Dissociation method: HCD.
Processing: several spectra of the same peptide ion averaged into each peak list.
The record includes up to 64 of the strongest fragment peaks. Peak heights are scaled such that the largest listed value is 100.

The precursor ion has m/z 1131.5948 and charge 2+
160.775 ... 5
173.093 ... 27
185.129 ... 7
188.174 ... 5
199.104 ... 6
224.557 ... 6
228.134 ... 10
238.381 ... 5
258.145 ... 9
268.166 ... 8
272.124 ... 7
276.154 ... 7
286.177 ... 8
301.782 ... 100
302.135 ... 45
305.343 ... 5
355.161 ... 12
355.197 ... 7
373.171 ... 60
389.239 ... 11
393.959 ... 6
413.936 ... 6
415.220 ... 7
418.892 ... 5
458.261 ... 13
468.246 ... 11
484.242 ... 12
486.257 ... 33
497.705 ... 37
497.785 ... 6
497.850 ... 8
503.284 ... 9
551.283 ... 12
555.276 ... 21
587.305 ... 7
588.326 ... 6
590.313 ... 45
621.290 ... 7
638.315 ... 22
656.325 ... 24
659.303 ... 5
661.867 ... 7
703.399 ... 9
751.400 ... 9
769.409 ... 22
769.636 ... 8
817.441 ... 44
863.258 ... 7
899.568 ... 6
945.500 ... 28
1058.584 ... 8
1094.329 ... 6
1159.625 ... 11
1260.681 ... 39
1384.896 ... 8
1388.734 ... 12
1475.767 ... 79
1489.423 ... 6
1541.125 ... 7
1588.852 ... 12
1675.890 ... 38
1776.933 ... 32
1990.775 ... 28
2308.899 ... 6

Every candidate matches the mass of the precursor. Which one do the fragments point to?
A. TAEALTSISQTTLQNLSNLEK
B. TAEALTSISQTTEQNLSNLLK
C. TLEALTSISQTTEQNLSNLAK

A, i.e. TAEALTSISQTTLQNLSNLEK.

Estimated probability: 0.99
Fragment annotation:
- 173.09: b2
- 185.13: internal-AL
- 228.13: internal-NL
- 258.15: y2-H2O
- 268.17: internal-ALT-H2O
- 272.12: internal-AEA
- 276.15: y2
- 286.18: internal-ALT
- 302.14: b3
- 355.16: b4-H2O
- 373.17: b4
- 389.24: y3
- 415.22: internal-EALT
- 458.26: a5
- 468.25: b5-H2O
- 486.26: b5
- 503.28: y4
- 587.31: b6
- 590.31: y5
- 656.33: b7-H2O
- 703.40: y6
- 769.41: b8-H2O
- 817.44: y7
- 945.50: y8
- 1058.58: y9
- 1159.63: y10
- 1260.68: y11
- 1388.73: y12
- 1475.77: y13
- 1588.85: y14
- 1675.89: y15
- 1776.93: y16